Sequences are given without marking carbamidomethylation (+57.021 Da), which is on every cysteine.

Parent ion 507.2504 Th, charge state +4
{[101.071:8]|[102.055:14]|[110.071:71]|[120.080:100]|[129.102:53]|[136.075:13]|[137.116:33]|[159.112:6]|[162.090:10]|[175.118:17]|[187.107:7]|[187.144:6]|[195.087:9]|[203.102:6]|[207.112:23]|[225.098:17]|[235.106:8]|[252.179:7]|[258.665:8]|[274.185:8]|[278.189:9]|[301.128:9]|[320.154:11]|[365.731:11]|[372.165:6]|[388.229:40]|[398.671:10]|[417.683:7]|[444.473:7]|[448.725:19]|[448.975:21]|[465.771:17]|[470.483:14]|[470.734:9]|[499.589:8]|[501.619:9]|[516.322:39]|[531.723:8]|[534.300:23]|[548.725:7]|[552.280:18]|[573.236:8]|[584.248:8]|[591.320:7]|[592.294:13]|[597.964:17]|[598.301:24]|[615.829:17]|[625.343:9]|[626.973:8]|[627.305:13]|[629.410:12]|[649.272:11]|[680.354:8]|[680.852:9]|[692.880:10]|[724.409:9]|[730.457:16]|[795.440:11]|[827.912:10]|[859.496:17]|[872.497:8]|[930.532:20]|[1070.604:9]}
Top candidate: FSHGTHEYHAETIKNVR (confidence 99%)
Modifications: none
Explained intensity: 72%
Bond coverage: 15 of 16
Organism: Homo sapiens
Measured neutral mass: 2024.972 Da
Fragment ions:
{[101.071:8] unknown|[102.055:14] E immonium|[110.071:71] H immonium|[120.080:100] F immonium|[129.102:53] unknown|[136.075:13] Y immonium|[137.116:33] unknown|[159.112:6] unknown|[162.090:10] unknown|[175.118:17] y1|[187.107:7] unknown|[187.144:6] unknown|[195.087:9] internal-HG|[203.102:6] unknown|[207.112:23] a2|[225.098:17] internal-SH|[235.106:8] b2|[252.179:7] unknown|[258.665:8] y4^2|[274.185:8] y2|[278.189:9] unknown|[301.128:9] internal-YH|[320.154:11] unknown|[365.731:11] y6^2|[372.165:6] b3|[388.229:40] y3|[398.671:10] b7^2|[417.683:7] unknown|[444.473:7] unknown|[448.725:19] y15^4|[448.975:21] y15^4 13C|[465.771:17] y8^2|[470.483:14] y16^4|[470.734:9] y16^4 13C|[499.589:8] y12^3|[501.619:9] unknown|[516.322:39] y4|[531.723:8] unknown|[534.300:23] y9^2|[548.725:7] b9^2|[552.280:18] y14^3|[573.236:8] unknown|[584.248:8] b10^2|[591.320:7] unknown|[592.294:13] unknown|[597.964:17] y15^3|[598.301:24] y15^3 13C|[615.829:17] y10^2|[625.343:9] unknown|[626.973:8] y16^3|[627.305:13] y16^3 13C|[629.410:12] y5|[649.272:11] unknown|[680.354:8] y11^2|[680.852:9] y11^2 13C|[692.880:10] unknown|[724.409:9] unknown|[730.457:16] y6|[795.440:11] unknown|[827.912:10] y14^2|[859.496:17] y7|[872.497:8] unknown|[930.532:20] y8|[1070.604:9] unknown}

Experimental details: The analysed material came from Homo sapiens. Sample conditions: material: cell lysate; method: SILAC, Q Exactive; silac pair: MCF-10A vs MCF-7. Precursor fragmentation: HCD.